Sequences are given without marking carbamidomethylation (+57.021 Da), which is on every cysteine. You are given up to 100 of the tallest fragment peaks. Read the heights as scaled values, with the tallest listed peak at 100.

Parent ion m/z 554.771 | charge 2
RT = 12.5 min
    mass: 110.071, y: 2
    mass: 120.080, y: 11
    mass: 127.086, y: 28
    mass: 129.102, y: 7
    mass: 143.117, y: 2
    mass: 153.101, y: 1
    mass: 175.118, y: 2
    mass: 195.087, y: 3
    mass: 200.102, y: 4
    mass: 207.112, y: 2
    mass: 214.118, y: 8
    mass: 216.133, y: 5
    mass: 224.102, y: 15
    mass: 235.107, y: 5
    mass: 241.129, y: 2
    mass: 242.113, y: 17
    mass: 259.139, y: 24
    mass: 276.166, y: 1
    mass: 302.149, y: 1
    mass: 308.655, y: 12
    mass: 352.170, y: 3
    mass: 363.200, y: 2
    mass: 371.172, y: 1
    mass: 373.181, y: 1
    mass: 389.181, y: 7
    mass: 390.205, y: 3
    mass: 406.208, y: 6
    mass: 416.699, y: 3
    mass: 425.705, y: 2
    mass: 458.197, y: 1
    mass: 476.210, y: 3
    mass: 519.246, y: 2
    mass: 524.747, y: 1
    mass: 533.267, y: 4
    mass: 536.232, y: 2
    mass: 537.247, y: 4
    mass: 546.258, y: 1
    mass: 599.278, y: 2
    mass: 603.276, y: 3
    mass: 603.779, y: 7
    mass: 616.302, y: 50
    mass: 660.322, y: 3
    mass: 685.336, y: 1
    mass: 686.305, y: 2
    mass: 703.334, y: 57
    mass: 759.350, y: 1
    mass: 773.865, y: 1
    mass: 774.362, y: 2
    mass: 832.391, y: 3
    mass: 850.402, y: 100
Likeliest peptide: SK[Carbamyl]FSPENTR - 0.85
Modified residues: carbamylation on K2
Molecular formula: C46H73N15O17
Matched intensity: 74%
Bonds covered: 7 of 8
Measured neutral mass: 1107.527 Da
Order not shown by the fragments: S1-K2
Assignments:
120.08,Imm-F
175.12,y1
207.11,FS-CO internal
235.11,FS internal
241.13,b2-H2O
242.11,b2-NH3
259.14,b2
276.17,y2
308.66,y5^2
352.17,y6^2
373.18,y3-NH3
389.18,b3-NH3
390.21,y3
406.21,b3
416.70,y7-H2O^2
425.71,y7^2
476.21,b4-NH3
519.25,y4
546.26,prec-NH3^2
599.28,y5-NH3
616.30,y5
686.31,y6-NH3
703.33,y6
832.39,y7-H2O
850.40,y7

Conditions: Biological source: Homo sapiens. Enzyme: trypsin. Fragmentation: HCD; instrument: Orbitrap Exploris 480.